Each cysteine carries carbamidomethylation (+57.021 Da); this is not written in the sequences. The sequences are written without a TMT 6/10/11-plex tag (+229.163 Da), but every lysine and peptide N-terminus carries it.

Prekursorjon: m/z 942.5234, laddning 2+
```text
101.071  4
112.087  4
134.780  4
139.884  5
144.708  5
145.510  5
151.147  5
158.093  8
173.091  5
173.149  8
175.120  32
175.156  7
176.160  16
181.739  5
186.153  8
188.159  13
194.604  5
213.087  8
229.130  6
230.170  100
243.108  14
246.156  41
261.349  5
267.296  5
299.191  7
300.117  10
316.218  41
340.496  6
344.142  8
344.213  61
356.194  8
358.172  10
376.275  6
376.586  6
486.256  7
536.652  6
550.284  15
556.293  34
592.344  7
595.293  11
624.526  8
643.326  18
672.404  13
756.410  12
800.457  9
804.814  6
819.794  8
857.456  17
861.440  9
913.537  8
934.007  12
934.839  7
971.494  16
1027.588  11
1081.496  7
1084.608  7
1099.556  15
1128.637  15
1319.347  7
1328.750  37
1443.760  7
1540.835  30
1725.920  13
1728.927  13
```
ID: NPDSITNQIALLEAR
Confidence in the match: 99%
Monoisotopic mass: 1883.0315 Da; Error: +0.4 ppm; Intensity explained: 67%; Residues whose order the peaks leave open: P2-D3, A10-E13
Peak assignments:
y1: 175.12
y2: 246.16
y6: 672.40
y9: 1027.59
y10: 1128.64
y12: 1328.75
y14: 1540.84
b1: 344.21
b3: 556.29
b4: 643.33
b5: 756.41
b6: 857.46
b7: 971.49
b8: 1099.56
y1-NH3: 158.09
y2-NH3: 229.13
y3-NH3: 358.17
a1: 316.22
p-NH3 2+: 934.01
internal-PD: 213.09
internal-NQ: 243.11
internal-PDS: 300.12
internal-NQI: 356.19
imm. Q: 101.07
imm. R-NH3: 112.09
cleaved tag: 230.17

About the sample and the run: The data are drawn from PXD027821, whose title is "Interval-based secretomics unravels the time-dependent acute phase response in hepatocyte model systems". The sample was obtained from Homo sapiens. Sample conditions: material: secretome (cell culture supernatant). The sample was digested using trypsin. The peptides were measured on Q Exactive.